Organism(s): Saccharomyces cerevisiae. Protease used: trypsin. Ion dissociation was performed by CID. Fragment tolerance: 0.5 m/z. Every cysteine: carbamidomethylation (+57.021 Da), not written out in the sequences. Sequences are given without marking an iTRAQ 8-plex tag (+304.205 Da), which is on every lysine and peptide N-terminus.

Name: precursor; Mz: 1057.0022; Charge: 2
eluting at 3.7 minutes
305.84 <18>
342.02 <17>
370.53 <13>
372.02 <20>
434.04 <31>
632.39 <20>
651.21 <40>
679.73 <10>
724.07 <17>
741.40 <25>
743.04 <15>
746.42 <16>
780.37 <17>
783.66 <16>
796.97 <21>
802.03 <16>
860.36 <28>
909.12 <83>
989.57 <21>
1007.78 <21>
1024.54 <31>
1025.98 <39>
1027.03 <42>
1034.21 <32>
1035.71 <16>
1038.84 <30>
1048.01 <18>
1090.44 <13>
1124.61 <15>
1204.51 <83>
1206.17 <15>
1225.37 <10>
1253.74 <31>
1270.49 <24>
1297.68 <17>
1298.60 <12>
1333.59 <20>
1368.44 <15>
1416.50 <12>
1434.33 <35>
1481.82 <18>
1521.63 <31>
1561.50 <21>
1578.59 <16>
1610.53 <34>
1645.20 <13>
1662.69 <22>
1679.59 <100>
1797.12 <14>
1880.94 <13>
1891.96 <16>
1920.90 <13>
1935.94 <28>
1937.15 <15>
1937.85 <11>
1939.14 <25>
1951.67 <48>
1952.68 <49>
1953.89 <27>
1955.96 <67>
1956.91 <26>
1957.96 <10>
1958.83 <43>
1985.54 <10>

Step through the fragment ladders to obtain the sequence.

For the precursor at m/z 1057.0022 in charge state 2+, the neutral mass is 2111.990 Da.

The y-ion series, read from the C-terminus, with a start of 19.018 (water plus a proton):
y ion 632.39: +613.37 = a gap of unknown composition
y ion 746.42: +114.03 = N
y ion 860.36: +113.94 = N
y ion 989.57: +129.21 = E
y ion 1090.44: +100.87 = T
y ion 1204.51: +114.07 = N
y ion 1333.59: +129.08 = E
y ion 1434.33: +100.74 = T
y ion 1521.63: +87.30 = S
y ion 1578.59: +56.96 = G
y ion 1679.59: +101.00 = T
Going from the last y ion to the whole peptide (MH+): 433.41 = E with the terminal +304.21

Starting from a proton (1.007), the b series reads from the N-terminus:
b1 434.04: +433.03 = E with the terminal +304.21
b ion 780.37: +346.33 = possibly C(+57.02) + W
b ion 909.12: +128.75 = E
b ion 1124.61: +215.49 = possibly N + T, or Q + S
b ion 1610.53: +485.92 = a gap of unknown composition
Spacing between the final b ion and MH+ minus water: 484.46 = a gap of unknown composition

Across the two ladders, b 1610.53 to the complement of y 632.39: 128.92 = E

Combined: ETGSTENTENNE[484.46]. These steps give only the mass of each gap.

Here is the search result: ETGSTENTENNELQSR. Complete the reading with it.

LQSR accounts for the 484.46 gap (calc. 484.276).
Whole peptide: calculated 2111.987 Da, measured 2111.990.

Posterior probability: 99%
Explained peaks: {"372.02": "y3-18", "434.04": "b1", "632.39": "y5", "651.21": "a4", "746.42": "y6", "780.37": "b5", "860.36": "y7", "909.12": "b6", "989.57": "y8", "1048.01": "precursor-18^2+", "1090.44": "y9", "1124.61": "b8", "1204.51": "y10", "1333.59": "y11", "1416.50": "y12-18", "1434.33": "y12", "1521.63": "y13", "1561.50": "y14-17", "1578.59": "y14", "1610.53": "b12", "1662.69": "y15-17", "1679.59": "y15", "1920.90": "b15-18"}